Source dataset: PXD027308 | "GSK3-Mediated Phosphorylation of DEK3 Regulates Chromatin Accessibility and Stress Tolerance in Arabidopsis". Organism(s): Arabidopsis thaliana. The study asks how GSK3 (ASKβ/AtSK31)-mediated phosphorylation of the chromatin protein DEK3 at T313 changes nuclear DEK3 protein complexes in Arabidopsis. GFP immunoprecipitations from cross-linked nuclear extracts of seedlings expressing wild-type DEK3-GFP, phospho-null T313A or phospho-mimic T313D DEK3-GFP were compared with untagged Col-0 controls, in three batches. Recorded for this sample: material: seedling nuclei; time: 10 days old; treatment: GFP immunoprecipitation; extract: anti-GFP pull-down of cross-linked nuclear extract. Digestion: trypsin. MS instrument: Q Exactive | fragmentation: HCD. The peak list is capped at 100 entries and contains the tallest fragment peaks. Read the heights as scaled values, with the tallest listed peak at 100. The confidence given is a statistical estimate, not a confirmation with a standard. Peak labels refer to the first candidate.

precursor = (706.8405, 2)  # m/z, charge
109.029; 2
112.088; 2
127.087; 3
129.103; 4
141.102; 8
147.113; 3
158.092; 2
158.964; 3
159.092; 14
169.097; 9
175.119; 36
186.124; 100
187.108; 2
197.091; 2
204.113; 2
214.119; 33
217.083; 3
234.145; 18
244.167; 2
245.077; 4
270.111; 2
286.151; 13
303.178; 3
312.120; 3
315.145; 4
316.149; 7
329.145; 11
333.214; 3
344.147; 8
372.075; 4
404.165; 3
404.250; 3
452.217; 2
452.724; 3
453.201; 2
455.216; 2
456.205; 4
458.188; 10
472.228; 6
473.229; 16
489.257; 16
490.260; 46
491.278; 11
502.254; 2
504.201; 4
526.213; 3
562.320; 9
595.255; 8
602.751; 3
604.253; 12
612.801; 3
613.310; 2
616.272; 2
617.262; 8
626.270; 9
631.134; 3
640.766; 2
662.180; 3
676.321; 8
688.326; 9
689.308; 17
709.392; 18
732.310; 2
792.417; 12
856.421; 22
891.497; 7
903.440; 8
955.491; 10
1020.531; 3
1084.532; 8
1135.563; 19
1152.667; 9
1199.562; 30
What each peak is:
* 147.113 = y1 +K
* 234.145 = y2 +S
* 333.214 = y3 +V
* 404.250 = y4 +A
* 491.278 = y5 +S
* 562.320 = y6 +A
* 709.392 = y7 +F
* 856.421 = y8 +M(+15.99)
* 955.491 = y9 +V
* 1084.532 = y10 +E
* 1199.562 = y11 +D
* 214.119 = b2 +NV
* 329.145 = b3 +D
* 458.188 = b4 +E
* 129.103 = y1-H2O
* 792.417 = y8-CH4SO
* 891.497 = y9-CH4SO
* 1020.531 = y10-CH4SO
* 1135.563 = y11-CH4SO
* 197.091 = b2-NH3
* 312.120 = b3-NH3
* 186.124 = a2
* 169.097 = internal VS-H2O
* 187.108 = internal VS
* 217.083 = internal DE-CO
* 245.077 = internal DE
* 344.147 = internal VDE
Putative IDs:
#1 NVDEVM(+15.99)FASAVSK | 99%
Elemental formula: C60H97N15O22S | Theoretical neutral mass: 1411.6653 Da | Mass error: +0.8 ppm | Explained intensity: 53% | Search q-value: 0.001